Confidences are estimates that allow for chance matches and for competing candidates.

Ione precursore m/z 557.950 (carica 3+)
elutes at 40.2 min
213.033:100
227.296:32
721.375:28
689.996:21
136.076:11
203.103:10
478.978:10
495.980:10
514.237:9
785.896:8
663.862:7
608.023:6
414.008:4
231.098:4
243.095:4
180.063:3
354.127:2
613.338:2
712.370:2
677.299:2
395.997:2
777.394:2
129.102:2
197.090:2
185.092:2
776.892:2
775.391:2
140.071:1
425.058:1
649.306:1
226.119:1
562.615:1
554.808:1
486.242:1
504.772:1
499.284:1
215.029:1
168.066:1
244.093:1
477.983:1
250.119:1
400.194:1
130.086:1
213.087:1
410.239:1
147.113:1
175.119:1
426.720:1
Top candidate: TEDTIFLREYQTR (prob. 0.99)
Theoretical neutral mass: 1670.8264 Da
Matched intensity: 25%
Bonds covered: 6 of 12
Assigned peaks: 136.076: Y immonium | 175.119: y1 | 203.103: a2 | 213.087: b2-H2O | 231.098: b2 | 426.720: y6++ | 613.338: y9++ | 663.862: y10++ | 712.370: y11-H2O++ | 721.375: y11++ | 776.892: y12-H2O++ | 777.394: y12-H2O++ iso1 | 785.896: y12++

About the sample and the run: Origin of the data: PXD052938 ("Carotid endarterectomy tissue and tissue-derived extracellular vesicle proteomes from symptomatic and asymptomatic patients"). Species of origin: Homo sapiens. Digest: trypsin. These are HCD spectra acquired on Orbitrap Exploris 480.